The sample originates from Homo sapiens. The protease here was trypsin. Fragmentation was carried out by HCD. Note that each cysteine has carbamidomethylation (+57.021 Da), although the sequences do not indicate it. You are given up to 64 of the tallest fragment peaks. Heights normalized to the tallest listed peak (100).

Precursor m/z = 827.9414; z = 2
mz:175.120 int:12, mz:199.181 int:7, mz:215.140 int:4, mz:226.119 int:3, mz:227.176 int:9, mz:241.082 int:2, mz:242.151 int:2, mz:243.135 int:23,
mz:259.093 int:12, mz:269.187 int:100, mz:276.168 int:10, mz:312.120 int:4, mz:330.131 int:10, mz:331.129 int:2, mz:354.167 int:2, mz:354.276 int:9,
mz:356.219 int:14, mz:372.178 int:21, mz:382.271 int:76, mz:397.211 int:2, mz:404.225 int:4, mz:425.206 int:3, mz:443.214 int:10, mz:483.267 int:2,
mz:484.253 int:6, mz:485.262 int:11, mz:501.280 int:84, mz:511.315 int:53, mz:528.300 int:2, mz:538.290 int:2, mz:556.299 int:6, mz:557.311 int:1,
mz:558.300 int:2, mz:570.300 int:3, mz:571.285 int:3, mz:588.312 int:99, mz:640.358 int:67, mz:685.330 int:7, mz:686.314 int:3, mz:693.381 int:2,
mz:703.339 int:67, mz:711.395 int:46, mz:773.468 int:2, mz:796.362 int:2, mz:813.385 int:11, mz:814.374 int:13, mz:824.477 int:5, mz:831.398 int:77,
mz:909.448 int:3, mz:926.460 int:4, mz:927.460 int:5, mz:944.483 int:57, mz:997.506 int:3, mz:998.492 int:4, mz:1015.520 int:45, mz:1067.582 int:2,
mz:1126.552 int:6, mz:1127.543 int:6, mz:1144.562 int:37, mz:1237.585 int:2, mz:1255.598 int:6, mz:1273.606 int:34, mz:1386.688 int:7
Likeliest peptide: [+42.0106]-LLLEEALQDSPQTR 99%
Modifications: acetylation on the N-terminus; Mass error: +6.6 ppm; Matched intensity: 97%; Cleavages seen: 12 of 13; Neutral mass: 1653.868 Da
Explained peaks: {"b2": 269.187, "y5": 588.312, "y4": 501.280, "y7": 831.398, "b3": 382.271, "y6": 703.339, "b5": 640.358, "y8": 944.483, "b4": 511.315, "b6": 711.395, "y9": 1015.520, "y10": 1144.562, "y11": 1273.606, "int(LE)": 243.135, "int(LEE)": 372.178, "int(LLE)": 356.219, "y7-17": 814.374, "int(EE)": 259.093, "y1": 175.120, "int(LLEE)": 485.262, "y7-18": 813.385, "int(LEEA)": 443.214, "y2": 276.168, "int(EEA)": 330.131, "int(LL)": 227.176, "a3": 354.276, "y6-18": 685.330, "int(LL-28)": 199.181, "y12": 1386.688, "y10-17": 1127.543, "y11-18": 1255.598, "y4-17": 484.253, "y10-18": 1126.552, "y8-17": 927.460, "b7": 824.477, "y9-17": 998.492, "int(LE-28)": 215.140, "int(EEA-18)": 312.120, "y3": 404.225, "y6-17": 686.314, "y5-18": 570.300, "y5-17": 571.285, "int(PQ)": 226.119, "y9-18": 997.506, "int(EE-18)": 241.082, "int(LEE-18)": 354.167, "y4-18": 483.267, "b6-18": 693.381, "int(LQ)": 242.151}